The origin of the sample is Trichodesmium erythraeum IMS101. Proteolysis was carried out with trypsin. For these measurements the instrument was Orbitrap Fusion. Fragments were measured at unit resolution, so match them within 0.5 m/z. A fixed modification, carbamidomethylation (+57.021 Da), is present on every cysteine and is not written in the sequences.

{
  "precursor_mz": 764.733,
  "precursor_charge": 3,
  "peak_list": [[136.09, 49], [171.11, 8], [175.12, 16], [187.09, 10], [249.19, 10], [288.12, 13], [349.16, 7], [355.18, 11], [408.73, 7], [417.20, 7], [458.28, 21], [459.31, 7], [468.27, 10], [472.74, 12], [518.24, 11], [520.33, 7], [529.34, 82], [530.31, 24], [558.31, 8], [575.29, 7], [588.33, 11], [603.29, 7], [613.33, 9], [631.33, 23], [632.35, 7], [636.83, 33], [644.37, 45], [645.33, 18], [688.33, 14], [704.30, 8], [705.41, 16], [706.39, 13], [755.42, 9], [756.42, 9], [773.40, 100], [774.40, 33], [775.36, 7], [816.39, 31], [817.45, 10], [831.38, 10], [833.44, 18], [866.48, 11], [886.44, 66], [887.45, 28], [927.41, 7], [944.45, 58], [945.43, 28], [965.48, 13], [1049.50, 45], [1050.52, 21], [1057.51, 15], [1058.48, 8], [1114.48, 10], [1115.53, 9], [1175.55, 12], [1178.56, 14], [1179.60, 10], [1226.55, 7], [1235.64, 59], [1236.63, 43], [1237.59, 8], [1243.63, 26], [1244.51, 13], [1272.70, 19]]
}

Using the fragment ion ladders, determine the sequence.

The precursor's neutral mass is 2291.177 Da, given m/z 764.733 and charge 3+.

y-ion series, C-terminus onward, starting at 19.018 (water plus a proton):
y1 175.12: +156.10 = R
y2 288.12: +113.00 = L/I
y4 458.28: +170.16 = a gap that could be A + V, or G + L/I
y5 529.34: +71.06 = A
y6 644.37: +115.03 = D
y7 773.40: +129.03 = E
y8 886.44: +113.04 = L/I
y9 1049.50: +163.06 = Y
y10 1178.56: +129.06 = E
y11 1235.64: +57.08 = G
Gap from the last y ion to MH+: 1056.54 = a gap of unknown composition

b series, read from the N-terminus, starting from a proton (1.007):
b? 468.27: +467.26 = a gap of unknown composition
b? 631.33: +163.06 = Y
b? 688.33: +57.00 = G
b? 816.39: +128.06 = K/Q
b? 944.45: +128.06 = K/Q
b? 1057.51: +113.06 = L/I
b? 1114.48: +56.97 = G
b? 1243.63: +129.15 = E

Putting the steps together: [467.26]YG(K/Q)(K/Q)LGEYLEDA[170.16]LR. This is not a full sequence. Each L may be isoleucine.

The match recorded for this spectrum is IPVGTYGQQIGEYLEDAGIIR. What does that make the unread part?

The gap of 467.26 is IPVGT, calculated 467.274.
The gap of 170.16 is GI, calculated 170.106.
Total: 2291.180 Da calculated, 2291.177 Da from the precursor.

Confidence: 0.99
Assigned peaks: y1 = 175.12, y2 = 288.12, y4 = 458.28, y5 = 529.34, y6 = 644.37, y7 = 773.40, y8 = 886.44, y9 = 1049.50, y10 = 1178.56, y11 = 1235.64, y15^2 = 831.38, b5 = 468.27, b6 = 631.33, b7 = 688.33, b8 = 816.39, b8^2 = 408.73, b9 = 944.45, b9^2 = 472.74, b10 = 1057.51, b11 = 1114.48, b12 = 1243.63, b13^2 = 704.30, y7-H2O = 755.42, b4-H2O = 349.16, b9-NH3 = 927.41, b10-H2O^2 = 520.33, b12-NH3 = 1226.55, a6 = 603.29, b6-H2O or b12-H2O^2 = 613.33, Imm-Y = 136.09, y4 isotope = 459.31, y5 isotope = 530.31, b6 isotope = 632.35, y6 isotope = 645.33, y7 isotope = 774.40, b8 isotope = 817.45, y8 isotope = 887.45, b9 isotope = 945.43, y9 isotope = 1050.52, b10 isotope = 1058.48, b11 isotope = 1115.53, y10 isotope = 1179.60, y11 isotope = 1236.63, b12 isotope = 1244.51